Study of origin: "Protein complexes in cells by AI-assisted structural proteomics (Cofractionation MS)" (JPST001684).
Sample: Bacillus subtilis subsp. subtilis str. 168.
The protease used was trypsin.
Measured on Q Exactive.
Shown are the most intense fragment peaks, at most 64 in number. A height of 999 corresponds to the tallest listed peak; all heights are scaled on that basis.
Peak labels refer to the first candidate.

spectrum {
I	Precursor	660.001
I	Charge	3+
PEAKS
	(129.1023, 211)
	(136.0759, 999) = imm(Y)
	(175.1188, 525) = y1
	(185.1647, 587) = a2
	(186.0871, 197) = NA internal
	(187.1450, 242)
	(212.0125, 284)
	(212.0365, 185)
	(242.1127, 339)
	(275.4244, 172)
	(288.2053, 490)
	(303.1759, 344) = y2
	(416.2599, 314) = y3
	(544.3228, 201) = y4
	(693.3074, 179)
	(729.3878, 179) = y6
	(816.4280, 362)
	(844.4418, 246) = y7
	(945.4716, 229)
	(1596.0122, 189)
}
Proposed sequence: VLGKDEITDYDNAQLQR (prob. 0.90)
Molecular formula: C84H136N24O31 | Source protein: Lipoteichoic acid synthase 2 (ltaS2, O34952) | Position in protein: 486-502 | Taxon: Bacillus subtilis | Precursor neutral mass: 1976.981 Da | Order not shown by the fragments: V1-Y10, N12-A13